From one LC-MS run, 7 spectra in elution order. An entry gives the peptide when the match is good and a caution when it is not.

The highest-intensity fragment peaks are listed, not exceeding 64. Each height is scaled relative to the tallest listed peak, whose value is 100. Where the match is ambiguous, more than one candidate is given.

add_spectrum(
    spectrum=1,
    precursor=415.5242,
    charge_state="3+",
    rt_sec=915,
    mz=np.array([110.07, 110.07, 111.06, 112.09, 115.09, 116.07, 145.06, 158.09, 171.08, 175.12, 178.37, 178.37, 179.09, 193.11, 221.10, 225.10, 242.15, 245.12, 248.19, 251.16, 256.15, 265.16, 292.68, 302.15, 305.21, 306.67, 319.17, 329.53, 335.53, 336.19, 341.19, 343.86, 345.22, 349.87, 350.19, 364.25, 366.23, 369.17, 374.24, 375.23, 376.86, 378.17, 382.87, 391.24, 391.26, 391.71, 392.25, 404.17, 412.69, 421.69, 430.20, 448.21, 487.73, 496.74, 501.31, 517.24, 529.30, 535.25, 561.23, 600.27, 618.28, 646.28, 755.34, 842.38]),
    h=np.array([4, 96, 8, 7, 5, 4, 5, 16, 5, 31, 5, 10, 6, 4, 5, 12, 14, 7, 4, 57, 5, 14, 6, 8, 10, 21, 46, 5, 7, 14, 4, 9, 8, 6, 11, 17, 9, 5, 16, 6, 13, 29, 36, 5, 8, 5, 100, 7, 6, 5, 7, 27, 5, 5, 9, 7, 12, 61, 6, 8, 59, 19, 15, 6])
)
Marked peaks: 110.07 is immonium H; 112.09 is immonium R-NH3; 145.06 is int(GS); 158.09 is y1-NH3; 175.12 is y1; 245.12 is y2-NH3; 256.15 is b2-H2O^2; 265.16 is b2^2; 302.15 is y3-NH3; 305.21 is intact tag; 306.67 is b3-H3PO4^2; 319.17 is y3; 350.19 is b4-H3PO4^2; 364.25 is a1; 378.17 is y7-H3PO4^2; 382.87 is parent-H3PO4^3; 392.25 is b1; 430.20 is y4-H2O; 448.21 is y4; 501.31 is a2; 517.24 is y5-H2O; 529.30 is b2; 535.25 is y5; 618.28 is y6-H3PO4; 755.34 is y7-H3PO4
Peptide candidates:
* (+304.21)-SHT(+79.97)SEGSR: 0.98
Formula: C40[13C]7H79N14[15N]2O21P
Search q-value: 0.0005
Protein match: Protein NDRG1 (Ndrg1, Q62433)
Taxon: Mus musculus

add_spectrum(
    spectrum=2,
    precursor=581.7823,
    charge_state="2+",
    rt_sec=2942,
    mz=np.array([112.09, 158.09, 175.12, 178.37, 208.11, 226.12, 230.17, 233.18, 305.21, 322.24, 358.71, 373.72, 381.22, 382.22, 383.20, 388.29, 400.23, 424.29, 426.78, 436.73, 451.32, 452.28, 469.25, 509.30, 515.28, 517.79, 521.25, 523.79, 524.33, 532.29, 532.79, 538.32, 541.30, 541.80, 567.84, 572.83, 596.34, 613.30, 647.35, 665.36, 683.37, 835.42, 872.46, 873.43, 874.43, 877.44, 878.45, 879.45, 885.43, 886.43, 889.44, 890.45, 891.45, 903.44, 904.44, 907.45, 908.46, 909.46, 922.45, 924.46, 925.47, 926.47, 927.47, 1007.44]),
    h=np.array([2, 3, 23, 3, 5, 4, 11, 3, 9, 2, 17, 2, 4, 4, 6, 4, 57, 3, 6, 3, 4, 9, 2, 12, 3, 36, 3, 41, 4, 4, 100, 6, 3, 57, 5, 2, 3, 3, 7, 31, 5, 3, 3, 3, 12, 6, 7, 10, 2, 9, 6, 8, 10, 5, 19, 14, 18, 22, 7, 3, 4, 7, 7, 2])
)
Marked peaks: 112.09 is immonium R-NH3; 158.09 is y1-NH3; 175.12 is y1; 305.21 is intact tag; 382.22 is y3-H2O; 383.20 is y3-NH3; 400.23 is y3; 424.29 is a1; 452.28 is b1; 469.25 is y4-H3PO4; 509.30 is b2; 532.79 is parent-H3PO4^2; 596.34 is b3; 613.30 is y6-H3PO4; 665.36 is b4-H3PO4
Peptide candidates:
* (+304.21)-FGSS(+79.97)PQR: 0.98
Formula: C41[13C]7H77N12[15N]2O17P
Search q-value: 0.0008
Protein match: Protein CASC3 (Casc3, Q8K3W3)
Taxon: Mus musculus

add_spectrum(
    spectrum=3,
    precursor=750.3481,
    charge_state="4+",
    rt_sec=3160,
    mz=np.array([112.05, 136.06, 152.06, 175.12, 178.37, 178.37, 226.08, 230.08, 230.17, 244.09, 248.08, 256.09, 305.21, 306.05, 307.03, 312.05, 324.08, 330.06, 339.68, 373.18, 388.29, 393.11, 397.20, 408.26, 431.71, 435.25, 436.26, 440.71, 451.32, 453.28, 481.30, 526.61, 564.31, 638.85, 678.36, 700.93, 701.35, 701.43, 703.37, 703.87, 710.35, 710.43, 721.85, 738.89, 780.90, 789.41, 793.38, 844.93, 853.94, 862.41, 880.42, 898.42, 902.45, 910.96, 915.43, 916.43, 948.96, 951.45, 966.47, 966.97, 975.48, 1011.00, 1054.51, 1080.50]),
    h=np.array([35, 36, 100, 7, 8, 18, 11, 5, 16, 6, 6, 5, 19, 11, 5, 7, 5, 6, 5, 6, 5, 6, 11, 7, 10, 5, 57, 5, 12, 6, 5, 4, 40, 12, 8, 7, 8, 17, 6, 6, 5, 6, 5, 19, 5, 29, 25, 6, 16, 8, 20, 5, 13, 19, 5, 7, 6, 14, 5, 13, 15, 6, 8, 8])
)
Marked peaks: 175.12 is y1; 226.08 is int(EN-H2O); 230.08 is int(ND); 244.09 is int(EN); 305.21 is intact tag; 373.18 is y3-H3PO4; 408.26 is a1; 436.26 is b1; 481.30 is y5-H3PO4^2; 564.31 is b2; 638.85 is y8-H3PO4^2; 678.36 is b3; 703.37 is y9-H3PO4^2; 703.87 is y9-H3PO4^2 isotope; 738.89 is y10-H3PO4^2; 789.41 is y11-H3PO4^2; 793.38 is b4; 853.94 is y12-H3PO4^2; 862.41 is b5-H2O; 880.42 is b5; 910.96 is y13-H3PO4^2; 951.45 is b6; 975.48 is y14-H3PO4^2; 1011.00 is y15-H3PO4^2; 1054.51 is y16-H3PO4^2; 1080.50 is b7
Peptide candidates:
* (+304.21)-MQNDSAENETAEGEEK(+304.21)RES(+79.97)R: 0.99
Formula: C104[13C]14H195N32[15N]4O50PS
Protein match: Caldesmon 1 (Cald1, E9QA15)
Taxon: Mus musculus

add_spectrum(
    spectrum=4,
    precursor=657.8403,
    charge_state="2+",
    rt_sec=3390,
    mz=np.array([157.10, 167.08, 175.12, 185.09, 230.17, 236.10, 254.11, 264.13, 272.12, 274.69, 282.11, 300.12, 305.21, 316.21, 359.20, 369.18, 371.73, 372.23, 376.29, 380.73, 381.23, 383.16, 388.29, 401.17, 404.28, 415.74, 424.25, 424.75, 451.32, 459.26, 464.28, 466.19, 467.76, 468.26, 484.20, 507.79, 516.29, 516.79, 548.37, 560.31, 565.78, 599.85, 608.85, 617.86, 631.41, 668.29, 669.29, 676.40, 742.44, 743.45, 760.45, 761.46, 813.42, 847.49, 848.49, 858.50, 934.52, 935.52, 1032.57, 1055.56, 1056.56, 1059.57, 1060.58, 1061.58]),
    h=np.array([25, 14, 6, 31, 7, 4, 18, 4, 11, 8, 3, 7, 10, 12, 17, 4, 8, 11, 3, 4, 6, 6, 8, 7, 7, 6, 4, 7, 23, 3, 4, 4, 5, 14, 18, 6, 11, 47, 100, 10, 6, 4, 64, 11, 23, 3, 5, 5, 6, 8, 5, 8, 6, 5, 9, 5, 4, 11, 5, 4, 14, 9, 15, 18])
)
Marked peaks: 175.12 is y1; 305.21 is intact tag; 359.20 is y3; 376.29 is a1; 404.28 is b1; 608.85 is parent-H3PO4^2; 676.40 is b5; 813.42 is y9-H3PO4; 858.50 is b7-H3PO4
Peptide candidates:
* (+304.21)-VSGAGLS(+79.97)PSR: 0.90
Formula: C46[13C]7H93N14[15N]2O20P
Protein match: 182 kDa tankyrase-1-binding protein (Tnks1bp1, P58871)
Taxon: Mus musculus

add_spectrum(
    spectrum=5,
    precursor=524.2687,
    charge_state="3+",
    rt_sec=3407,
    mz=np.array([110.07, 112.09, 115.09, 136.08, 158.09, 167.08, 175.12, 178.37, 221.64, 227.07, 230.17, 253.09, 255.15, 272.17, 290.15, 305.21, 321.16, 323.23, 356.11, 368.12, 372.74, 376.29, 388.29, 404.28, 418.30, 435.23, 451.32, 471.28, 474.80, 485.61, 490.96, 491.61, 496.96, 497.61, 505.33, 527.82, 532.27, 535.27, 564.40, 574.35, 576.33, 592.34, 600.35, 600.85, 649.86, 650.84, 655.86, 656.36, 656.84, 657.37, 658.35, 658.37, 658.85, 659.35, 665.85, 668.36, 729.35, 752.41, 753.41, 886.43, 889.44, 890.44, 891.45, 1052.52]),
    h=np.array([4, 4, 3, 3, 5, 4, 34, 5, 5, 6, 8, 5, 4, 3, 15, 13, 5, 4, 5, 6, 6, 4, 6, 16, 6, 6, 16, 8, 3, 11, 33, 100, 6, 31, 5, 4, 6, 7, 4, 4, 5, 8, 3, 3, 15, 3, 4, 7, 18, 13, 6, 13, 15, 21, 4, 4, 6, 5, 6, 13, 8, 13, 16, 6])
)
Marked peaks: 112.09 is immonium R-NH3; 158.09 is y1-NH3; 175.12 is y1; 290.15 is y2; 305.21 is intact tag; 372.74 is b4^2; 376.29 is a1; 404.28 is b1; 471.28 is b6-H3PO4^2; 491.61 is parent-H3PO4^3; 527.82 is b7-H3PO4^2; 532.27 is y4; 535.27 is y9-H3PO4^2; 592.34 is b8-H3PO4^2; 649.86 is b9-H3PO4^2; 729.35 is y6-H3PO4
Peptide candidates:
* (+304.21)-VPSRQS(+79.97)LEDR: 0.95
Formula: C56[13C]7H109N18[15N]2O24P
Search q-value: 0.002
Protein match: Tight junction protein ZO-3 (Tjp3, Q9QXY1)
Taxon: Mus musculus

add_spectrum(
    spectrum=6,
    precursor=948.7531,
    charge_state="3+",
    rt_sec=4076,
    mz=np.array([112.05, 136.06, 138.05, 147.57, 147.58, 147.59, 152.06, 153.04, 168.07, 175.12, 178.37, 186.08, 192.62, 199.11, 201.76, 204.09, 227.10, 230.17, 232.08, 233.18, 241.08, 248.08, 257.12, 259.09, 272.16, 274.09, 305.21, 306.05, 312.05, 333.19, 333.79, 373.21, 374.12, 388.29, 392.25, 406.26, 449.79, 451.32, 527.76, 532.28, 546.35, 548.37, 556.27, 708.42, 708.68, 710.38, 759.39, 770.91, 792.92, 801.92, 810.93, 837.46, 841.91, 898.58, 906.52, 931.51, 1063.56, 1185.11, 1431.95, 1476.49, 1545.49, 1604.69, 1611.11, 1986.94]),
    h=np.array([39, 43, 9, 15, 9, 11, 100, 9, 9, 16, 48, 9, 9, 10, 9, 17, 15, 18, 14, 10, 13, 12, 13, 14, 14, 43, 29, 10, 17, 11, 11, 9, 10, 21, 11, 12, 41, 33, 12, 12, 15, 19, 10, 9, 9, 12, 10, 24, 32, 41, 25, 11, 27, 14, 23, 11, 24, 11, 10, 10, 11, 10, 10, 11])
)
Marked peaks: 305.21 is intact tag; 451.32 is y1; 532.28 is y7^2; 708.42 is y4; 837.46 is y5; 1063.56 is y7
Peptide candidates:
* (+304.21)-AGEAS(+79.97)AES(+79.97)TGAADGAAPEEGEAK(+304.21): 0.40
* (+304.21)-AGEAS(+79.97)AEST(+79.97)GAADGAAPEEGEAK(+304.21): 0.15
The doubt is over which residue is modified.

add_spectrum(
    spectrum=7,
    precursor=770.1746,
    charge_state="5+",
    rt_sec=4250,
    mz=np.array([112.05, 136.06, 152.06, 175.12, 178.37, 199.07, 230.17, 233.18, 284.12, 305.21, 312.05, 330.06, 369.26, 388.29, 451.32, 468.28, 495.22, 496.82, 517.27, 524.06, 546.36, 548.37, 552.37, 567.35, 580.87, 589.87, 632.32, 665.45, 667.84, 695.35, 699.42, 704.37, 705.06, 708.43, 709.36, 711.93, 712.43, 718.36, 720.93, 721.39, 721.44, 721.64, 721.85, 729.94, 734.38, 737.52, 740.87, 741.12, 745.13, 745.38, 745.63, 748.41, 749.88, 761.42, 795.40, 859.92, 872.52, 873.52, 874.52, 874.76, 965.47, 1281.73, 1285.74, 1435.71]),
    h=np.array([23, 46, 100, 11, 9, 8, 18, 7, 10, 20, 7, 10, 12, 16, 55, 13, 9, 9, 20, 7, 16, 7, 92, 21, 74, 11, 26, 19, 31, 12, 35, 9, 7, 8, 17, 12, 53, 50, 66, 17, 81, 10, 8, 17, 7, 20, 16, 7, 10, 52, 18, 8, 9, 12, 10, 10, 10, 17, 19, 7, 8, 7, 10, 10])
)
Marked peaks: 284.12 is int(PGE); 305.21 is intact tag; 451.32 is y1; 517.27 is b6^2; 552.37 is y2; 632.32 is b8^2; 665.45 is y3; 667.84 is b9^2; 709.36 is b10-H2O^2; 718.36 is b10^2; 795.40 is b12^2; 859.92 is b13^2; 965.47 is b15-H3PO4^2; 1435.71 is b10
Peptide candidates:
* (+304.21)-RTPMQDTEATPGEQT(+79.97)PDRPQSGSGGSELTK(+304.21): 0.70
* (+304.21)-RTPMQDTEATPGEQTPDRPQS(+79.97)GSGGSELTK(+304.21): 0.05
* (+304.21)-RTPMQDTEATPGEQTPDRPQSGS(+79.97)GGSELTK(+304.21): 0.05
* (+304.21)-RTPMQDTEATPGEQTPDRPQSGSGGS(+79.97)ELTK(+304.21): 0.05
The doubt is over which residue is modified.
Protein match: Class A basic helix-loop-helix protein 15 (Bhlha15, Q9QYC3)
Taxon: Mus musculus

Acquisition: The sample under study is from Mus musculus. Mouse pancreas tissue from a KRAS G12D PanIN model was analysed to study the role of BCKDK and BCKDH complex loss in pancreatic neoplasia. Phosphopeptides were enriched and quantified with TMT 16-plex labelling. Recorded for this sample: material: pancreas tissue; extract: phosphopeptide enrichment (Fe-NTA). Cleaved with trypsin. Spectra from Orbitrap Fusion Lumos, fragmentation method HCD.